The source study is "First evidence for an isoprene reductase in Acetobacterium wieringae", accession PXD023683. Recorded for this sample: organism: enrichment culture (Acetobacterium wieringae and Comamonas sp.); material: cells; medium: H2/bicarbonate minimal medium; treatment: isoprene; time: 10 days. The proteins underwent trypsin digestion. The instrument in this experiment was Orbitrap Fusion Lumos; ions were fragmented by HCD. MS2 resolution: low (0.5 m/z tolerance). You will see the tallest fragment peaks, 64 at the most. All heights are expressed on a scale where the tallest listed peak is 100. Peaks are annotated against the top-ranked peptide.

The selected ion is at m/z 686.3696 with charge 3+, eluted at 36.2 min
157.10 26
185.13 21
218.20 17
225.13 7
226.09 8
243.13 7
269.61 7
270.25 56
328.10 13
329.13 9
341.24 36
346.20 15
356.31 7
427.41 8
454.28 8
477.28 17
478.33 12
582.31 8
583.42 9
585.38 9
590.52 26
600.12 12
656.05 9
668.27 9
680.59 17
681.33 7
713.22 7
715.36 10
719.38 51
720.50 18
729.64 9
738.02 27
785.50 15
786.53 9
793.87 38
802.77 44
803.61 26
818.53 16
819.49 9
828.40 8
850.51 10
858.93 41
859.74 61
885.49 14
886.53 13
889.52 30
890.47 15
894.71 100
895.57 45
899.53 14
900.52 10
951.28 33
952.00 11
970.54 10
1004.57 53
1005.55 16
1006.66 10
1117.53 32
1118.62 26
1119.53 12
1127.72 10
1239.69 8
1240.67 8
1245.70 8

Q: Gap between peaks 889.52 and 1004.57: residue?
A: The distance between the peaks is 115.05, which fits the residue mass of aspartate (D), 115.03.

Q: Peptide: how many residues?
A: Residues: 19.

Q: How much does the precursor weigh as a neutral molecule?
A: Neutral mass: 2056.087 Da; formula: (m/z − 1.00728) × 3.

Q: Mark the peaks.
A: 218.20 y2+ | 346.20 y3+ | 477.28 y4+ | 590.52 y5+ | 719.38 y6+ | 818.53 y7+ | 889.52 y8+ | 1004.57 y9+ | 1117.53 y10+ | 1245.70 y11+ | 738.02 y13++ | 802.77 y14++ | 858.93 y15++ | 894.71 y16++ | 951.28 y17++ | 157.10 b2+ | 270.25 b3+ | 341.24 b4+ | 454.28 b5+ | 583.42 b6+ | 1239.69 b12+ | 885.49 y16-H2O++ | 720.50 y6+ iso1 | 819.49 y7+ iso1 | 890.47 y8+ iso1 | 1005.55 y9+ iso1 | 1118.62 y10+ iso1

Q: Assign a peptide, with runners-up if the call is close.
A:
#1 GVIAIEDNKLDAVELMQAK | 99%